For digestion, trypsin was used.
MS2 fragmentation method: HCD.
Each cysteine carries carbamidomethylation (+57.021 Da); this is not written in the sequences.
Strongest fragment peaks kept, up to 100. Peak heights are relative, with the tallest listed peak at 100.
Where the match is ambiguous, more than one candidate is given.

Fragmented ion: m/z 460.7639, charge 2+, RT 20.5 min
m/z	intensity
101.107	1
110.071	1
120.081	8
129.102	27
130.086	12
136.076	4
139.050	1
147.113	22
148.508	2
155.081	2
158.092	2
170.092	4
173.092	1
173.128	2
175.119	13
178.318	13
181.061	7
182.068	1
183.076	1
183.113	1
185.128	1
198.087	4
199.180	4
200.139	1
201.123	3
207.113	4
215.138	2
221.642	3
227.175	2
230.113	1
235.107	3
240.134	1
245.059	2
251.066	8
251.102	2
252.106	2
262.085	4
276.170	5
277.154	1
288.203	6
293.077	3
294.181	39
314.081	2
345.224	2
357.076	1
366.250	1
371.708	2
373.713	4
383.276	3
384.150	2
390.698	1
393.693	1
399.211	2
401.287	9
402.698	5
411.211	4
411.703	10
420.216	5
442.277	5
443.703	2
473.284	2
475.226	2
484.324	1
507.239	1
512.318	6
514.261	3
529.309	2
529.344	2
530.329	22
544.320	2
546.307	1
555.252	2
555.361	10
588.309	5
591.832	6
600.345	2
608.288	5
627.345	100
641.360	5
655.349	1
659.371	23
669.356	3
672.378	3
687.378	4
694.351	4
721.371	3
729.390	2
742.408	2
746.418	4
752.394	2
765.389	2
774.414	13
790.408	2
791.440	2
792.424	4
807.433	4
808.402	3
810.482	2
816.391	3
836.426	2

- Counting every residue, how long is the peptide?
  It contains 7 residues.

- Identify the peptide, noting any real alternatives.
  1. LLREDFK (high)

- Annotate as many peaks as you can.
  101.107: immonium K
120.081: immonium F
129.102: y1-H2O
130.086: y1-NH3
147.113: y1
199.180: a2
227.175: b2
276.170: y2-H2O
277.154: y2-NH3
294.181: y2
366.250: b3-NH3
383.276: b3
484.324: a4
512.318: b4
514.261: int LRED
627.345: b5
694.351: y5
746.418: a6
774.414: b6
790.408: y6-NH3
807.433: y6